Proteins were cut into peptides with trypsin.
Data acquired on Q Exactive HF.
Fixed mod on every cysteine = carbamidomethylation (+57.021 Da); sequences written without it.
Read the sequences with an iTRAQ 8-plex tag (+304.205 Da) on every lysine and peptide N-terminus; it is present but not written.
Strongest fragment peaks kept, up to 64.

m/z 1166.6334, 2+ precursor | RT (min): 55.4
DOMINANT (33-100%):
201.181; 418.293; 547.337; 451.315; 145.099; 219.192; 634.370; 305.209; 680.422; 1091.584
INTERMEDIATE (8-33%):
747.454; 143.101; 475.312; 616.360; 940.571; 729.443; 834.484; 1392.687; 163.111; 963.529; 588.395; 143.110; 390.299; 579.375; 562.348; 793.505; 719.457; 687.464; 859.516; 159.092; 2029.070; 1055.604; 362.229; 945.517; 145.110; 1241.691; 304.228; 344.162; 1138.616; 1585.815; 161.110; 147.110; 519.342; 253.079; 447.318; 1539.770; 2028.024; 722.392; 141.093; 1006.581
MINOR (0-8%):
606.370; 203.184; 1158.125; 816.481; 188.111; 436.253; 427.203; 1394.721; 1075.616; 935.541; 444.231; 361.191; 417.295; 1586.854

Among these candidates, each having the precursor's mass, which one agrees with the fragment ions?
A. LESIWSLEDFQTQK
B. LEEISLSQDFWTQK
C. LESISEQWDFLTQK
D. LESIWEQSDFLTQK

It's C: LESISEQWDFLTQK.

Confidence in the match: very high
Labelled peaks: W immonium 159.092; cleaved tag 305.209; a1 390.299; b1 418.293; y1 451.315; a2 519.342; b2 547.337; y2-NH3 562.348; y2 579.375; a3 606.370; b3-H2O 616.360; b3 634.370; y3 680.422; a4 719.457; b4-H2O 729.443; b4 747.454; y4 793.505; b5-H2O 816.481; b5 834.484; y5 940.571; b6-H2O 945.517; b6 963.529; y6 1055.604; b7 1091.584; p-NH3++ 1158.125; y7 1241.691; b9 1392.687; b10 1539.770; y10 1585.815